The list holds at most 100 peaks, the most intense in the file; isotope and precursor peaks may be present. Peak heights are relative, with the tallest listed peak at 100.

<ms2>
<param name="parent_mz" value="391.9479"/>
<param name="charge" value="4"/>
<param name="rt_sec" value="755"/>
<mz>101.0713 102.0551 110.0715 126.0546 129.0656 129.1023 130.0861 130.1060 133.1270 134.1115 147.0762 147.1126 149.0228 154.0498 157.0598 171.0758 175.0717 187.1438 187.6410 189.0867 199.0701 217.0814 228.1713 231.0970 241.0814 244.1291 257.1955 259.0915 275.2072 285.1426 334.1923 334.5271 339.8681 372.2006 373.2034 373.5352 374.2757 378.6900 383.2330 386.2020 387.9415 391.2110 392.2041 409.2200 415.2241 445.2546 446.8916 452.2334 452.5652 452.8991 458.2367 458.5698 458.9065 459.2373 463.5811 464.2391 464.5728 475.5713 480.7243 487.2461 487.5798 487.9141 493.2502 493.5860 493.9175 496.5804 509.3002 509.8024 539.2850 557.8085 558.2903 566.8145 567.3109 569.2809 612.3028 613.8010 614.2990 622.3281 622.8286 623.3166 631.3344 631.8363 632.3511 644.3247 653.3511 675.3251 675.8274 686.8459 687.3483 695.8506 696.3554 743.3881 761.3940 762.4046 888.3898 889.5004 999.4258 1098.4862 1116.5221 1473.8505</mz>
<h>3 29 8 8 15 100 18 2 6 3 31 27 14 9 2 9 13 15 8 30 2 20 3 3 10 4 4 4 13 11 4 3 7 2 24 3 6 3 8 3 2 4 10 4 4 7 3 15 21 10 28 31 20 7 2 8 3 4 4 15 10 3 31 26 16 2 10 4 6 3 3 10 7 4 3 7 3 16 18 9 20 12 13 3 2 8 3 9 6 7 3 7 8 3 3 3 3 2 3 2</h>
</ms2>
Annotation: y1 +K 147.1126 | y2 +K 275.2072 | y3 +V 374.2757 | y3++ 187.6410 | y5 +EE 632.3511 | y6 +E 761.3940 | y7 +K 889.5004 | y7++ 445.2546 | y8++ +K 509.3002 | y8+++ 339.8681 | y9++ +D 566.8145 | y10++ +E 631.3344 | y11++ +E 695.8506 | y11+++ 464.2391 | y12+++ +S 493.2502 | b2 +SS 175.0717 | y1-H2O 129.1023 | y1-NH3 130.0861 | y2-H2O 257.1955 | y6-H2O 743.3881 | y6-H2O++ 372.2006 | y9-H2O++ 557.8085 | y10-H2O++ 622.3281 | y10-NH3++ 622.8286 | y11-H2O++ 686.8459 | b2-H2O 157.0598 | a2 147.0762 | imm. E 102.0551 | y1-H2O isotope 130.1060 | y11+++ isotope 464.5728 | y12+++ isotope 493.5860 | y12+++ 2nd isotope 493.9175 | y8++ isotope 509.8024 | y9++ isotope 567.3109 | y10++ isotope 631.8363 | y11-H2O++ isotope 687.3483 | y11++ isotope 696.3554
Best match: SSEEDKKEEEVKK
ID confidence: 99%
PTMs: none | Elemental formula: C64H109N17O28 | Theoretical neutral mass: 1563.7628 Da | Precursor mass error: -0.2 ppm | Matched intensity: 51% | Bonds covered: 11 of 12 | Measured neutral mass: 1563.762 Da

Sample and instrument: This sample is of Homo sapiens origin. The sample: strain: HCT116; material: cells; medium: SILAC RPMI 1640 with dialysed fetal bovine serum; method: triple SILAC, Q Exactive DDA Top12 proteome. Cleaved with trypsin. The experiment used HCD for fragmentation.